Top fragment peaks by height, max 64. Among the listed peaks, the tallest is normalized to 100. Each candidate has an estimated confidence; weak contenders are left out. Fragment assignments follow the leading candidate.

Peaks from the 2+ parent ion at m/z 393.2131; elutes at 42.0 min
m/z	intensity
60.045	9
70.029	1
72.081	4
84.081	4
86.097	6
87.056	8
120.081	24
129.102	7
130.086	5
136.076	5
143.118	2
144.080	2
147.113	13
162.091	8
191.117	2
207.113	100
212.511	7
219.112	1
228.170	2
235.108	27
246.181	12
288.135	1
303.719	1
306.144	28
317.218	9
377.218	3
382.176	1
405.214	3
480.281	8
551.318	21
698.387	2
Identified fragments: {"147.113": "y1 +K", "246.181": "y2 +V", "317.218": "y3 +A", "480.281": "y4 +Y", "551.318": "y5 +A", "698.387": "y6 +F", "235.108": "b2 +SF", "306.144": "b3 +A", "129.102": "y1-H2O", "130.086": "y1-NH3", "228.170": "y2-H2O", "288.135": "b3-H2O", "60.045": "a1", "207.113": "a2", "191.117": "internal FA-CO", "219.112": "internal FA", "382.176": "internal FAY", "405.214": "internal AYAV", "72.081": "imm V", "84.081": "imm K-NH3", "120.081": "imm F", "136.076": "imm Y"}
Best hit: SFAYAVK, 0.99
Elemental formula: C38H56N8O10
Calculated monoisotopic mass: 784.4119 Da
Bond coverage: 6 of 6
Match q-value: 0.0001
Source protein: Large ribosomal subunit protein uL10 (rplJ, A0A3F3HHF4)
Protein positions: 150-156
Neutral mass: 784.412 Da
Residues whose order the peaks leave open: none

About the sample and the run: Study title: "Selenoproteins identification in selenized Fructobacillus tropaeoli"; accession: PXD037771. Sample organism: Fructobacillus tropaeoli. Experimental condition: strain: CRL 2034; material: cell-free extract; medium: MRSf; time: 24 h growth; extract: size-exclusion chromatography selenium peak fraction, trypsin digest. Enzyme: trypsin. Spectra were recorded on Q Exactive HF using HCD fragmentation.